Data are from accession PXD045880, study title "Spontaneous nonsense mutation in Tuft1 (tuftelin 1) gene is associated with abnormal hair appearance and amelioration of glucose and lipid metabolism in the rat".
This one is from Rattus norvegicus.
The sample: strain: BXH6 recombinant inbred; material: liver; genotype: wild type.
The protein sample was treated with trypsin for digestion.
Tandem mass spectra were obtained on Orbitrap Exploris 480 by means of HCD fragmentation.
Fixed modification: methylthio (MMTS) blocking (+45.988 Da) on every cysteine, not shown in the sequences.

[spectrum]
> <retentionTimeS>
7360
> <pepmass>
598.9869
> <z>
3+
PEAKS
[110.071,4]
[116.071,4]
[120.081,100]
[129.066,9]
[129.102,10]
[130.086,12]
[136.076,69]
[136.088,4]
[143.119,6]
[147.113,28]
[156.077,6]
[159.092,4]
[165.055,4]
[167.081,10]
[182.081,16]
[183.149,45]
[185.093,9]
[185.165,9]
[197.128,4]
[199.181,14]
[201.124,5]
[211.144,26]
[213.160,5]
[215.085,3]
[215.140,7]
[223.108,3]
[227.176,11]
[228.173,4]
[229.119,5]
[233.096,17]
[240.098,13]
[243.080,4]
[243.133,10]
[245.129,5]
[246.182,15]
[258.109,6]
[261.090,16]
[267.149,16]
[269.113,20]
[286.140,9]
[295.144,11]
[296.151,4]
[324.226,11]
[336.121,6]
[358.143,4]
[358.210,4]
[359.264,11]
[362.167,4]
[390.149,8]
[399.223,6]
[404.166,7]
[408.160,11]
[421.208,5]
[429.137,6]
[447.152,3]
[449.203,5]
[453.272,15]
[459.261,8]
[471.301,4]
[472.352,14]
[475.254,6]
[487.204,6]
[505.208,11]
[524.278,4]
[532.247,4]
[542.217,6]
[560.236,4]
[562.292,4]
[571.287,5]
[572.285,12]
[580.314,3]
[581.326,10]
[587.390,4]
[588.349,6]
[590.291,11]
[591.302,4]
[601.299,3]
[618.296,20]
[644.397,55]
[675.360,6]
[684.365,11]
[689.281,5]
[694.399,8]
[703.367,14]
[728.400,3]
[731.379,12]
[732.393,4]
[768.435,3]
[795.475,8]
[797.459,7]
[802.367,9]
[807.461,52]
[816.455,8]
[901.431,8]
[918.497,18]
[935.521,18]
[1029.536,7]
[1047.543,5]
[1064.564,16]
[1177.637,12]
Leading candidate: EMFPIIEQYGDILVK
Confidence: 99%
Modifications: none; Elemental formula: C84H131N17O24S; Theoretical neutral mass: 1793.9274 Da; Mass error: +6.4 ppm; Intensity explained: 70%; Neutral mass: 1793.939 Da
Labelled peaks: 120.081 F immonium; 129.102 y1-H2O; 130.086 y1-NH3; 136.076 Y immonium; 147.113 y1; 183.149 int. PI-CO; 185.165 int. LV-CO; 199.181 int. II-CO; 201.124 int. DI-CO; 211.144 int. PI; 213.160 int. LV; 215.140 int. IE-CO; 227.176 int. II; 228.173 y2-H2O; 229.119 int. DI; 233.096 a2; 240.098 int. EQ-H2O; 243.080 b2-H2O; 243.133 int. IE; 245.129 int. FP; 246.182 y2; 258.109 int. EQ; 261.090 b2; 286.140 int. GDI; 324.226 int. PII; 336.121 int. YGD; 358.210 int. FPI; 359.264 y3; 390.149 b3-H2O; 399.223 int. GDIL; 408.160 b3; 449.203 int. YGDI; 453.272 int. PIIE; 459.261 y8-H2O(2+); 472.352 y4; 487.204 b4-H2O; 505.208 b4; 524.278 y9-NH3(2+); 581.326 int. PIIEQ; 618.296 b5; 644.397 y6; 694.399 y12(2+); 731.379 b6; 807.461 y7; 918.497 y8-NH3; 935.521 y8; 1047.543 y9-NH3; 1064.564 y9; 1177.637 y10